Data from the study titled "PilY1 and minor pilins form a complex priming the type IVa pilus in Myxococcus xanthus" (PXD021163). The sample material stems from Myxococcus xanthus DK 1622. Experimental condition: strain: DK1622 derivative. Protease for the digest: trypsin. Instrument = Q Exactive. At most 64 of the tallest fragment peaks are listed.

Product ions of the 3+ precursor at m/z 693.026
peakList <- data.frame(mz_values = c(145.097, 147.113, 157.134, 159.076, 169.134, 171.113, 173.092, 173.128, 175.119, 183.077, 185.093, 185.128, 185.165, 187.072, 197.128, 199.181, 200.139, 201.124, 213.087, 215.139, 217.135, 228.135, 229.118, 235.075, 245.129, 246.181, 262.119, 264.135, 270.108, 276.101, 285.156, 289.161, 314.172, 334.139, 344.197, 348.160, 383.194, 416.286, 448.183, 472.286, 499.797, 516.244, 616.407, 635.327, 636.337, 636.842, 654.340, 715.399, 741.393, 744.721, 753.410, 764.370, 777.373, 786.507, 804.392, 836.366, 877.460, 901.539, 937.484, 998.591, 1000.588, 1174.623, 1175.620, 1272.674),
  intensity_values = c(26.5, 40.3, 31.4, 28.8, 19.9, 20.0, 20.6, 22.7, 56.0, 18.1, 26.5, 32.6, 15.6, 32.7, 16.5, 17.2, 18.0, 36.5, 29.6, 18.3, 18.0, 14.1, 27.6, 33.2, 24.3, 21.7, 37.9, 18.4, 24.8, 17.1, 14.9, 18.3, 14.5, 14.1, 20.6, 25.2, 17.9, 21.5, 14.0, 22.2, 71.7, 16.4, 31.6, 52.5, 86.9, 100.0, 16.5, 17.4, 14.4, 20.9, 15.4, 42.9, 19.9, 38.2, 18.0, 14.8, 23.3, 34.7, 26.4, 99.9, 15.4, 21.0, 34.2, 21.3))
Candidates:
#1 GEFNIGM[Oxidation]AAATPDGLTVAVVK, probability 0.98
Modified residues: oxidation on M7
Bonds covered: 12 of 20
Protein match: Dihydrolipoamide acetyltransferase component of pyruvate dehydrogenase complex (MXAN_4217, Q1D4N1)
Residues: 275-295
Species: Myxococcus xanthus
Stretches of unproven order: G1-E2, I5-A8, A9-T11, G14-L15, T16-V17
Identified fragments: {"y1": 147.113, "y2": 246.181, "y3(2+)": 173.128, "y4": 416.286, "y6": 616.407, "y8": 786.507, "y9": 901.539, "y10": 998.591, "y10(2+)": 499.797, "b2": 187.072, "b3": 334.139, "b4": 448.183, "b8": 836.366, "y19-NH3(2+)": 937.484, "a2": 159.076, "internal PDG": 270.108, "internal GM[Oxidation]A": 276.101, "internal NIG": 285.156, "internal PDGL": 383.194}